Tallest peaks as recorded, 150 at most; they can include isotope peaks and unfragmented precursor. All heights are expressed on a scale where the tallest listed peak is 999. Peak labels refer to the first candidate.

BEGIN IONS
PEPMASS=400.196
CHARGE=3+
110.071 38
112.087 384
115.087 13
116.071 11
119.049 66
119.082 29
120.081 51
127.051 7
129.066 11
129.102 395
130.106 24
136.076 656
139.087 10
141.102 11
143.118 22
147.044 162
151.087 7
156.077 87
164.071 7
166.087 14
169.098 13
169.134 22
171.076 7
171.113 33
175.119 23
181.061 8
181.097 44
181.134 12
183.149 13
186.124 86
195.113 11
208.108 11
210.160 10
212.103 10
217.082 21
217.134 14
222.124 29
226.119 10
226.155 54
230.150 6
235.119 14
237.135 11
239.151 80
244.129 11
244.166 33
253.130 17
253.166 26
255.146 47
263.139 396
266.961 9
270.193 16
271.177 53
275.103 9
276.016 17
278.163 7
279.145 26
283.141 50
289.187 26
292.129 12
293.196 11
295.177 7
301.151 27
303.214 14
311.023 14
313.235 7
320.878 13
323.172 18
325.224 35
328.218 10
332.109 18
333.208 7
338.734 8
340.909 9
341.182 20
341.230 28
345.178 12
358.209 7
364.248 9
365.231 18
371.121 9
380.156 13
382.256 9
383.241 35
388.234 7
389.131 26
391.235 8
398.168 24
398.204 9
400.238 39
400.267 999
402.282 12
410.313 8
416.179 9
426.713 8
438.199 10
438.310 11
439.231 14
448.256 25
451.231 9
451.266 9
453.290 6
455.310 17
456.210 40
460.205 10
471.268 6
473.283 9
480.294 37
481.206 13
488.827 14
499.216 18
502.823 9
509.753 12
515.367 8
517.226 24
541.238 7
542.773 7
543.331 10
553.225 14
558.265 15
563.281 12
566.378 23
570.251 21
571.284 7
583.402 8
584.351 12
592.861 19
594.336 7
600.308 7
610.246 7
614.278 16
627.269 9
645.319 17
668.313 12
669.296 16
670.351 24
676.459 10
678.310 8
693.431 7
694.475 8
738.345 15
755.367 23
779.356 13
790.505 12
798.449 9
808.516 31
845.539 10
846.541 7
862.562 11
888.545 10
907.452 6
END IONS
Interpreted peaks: {"120.08": "Imm-F", "136.08": "Imm-Y", "166.09": "y1", "263.14": "y2", "275.10": "b2-17", "292.13": "b2", "301.15": "int. DGK", "332.11": "int. TDD", "345.18": "int. KTD", "358.21": "int. QKT", "389.13": "int. TDDG", "391.24": "y3", "398.20": "int. DGKP", "416.18": "int. DDGK", "448.26": "y4", "460.21": "int. KTDD", "563.28": "y5", "678.31": "y6", "779.36": "y7", "907.45": "y8"}
Suggested sequence: YQKTDDGKPF
Chance of being right: 0.98
Share of listed intensity explained: 24%
Cleavages seen: 8 of 9
Observed mass: 1197.566 Da

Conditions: Sample organism: Caenorhabditis elegans. The proteins were cleaved with chymotrypsin.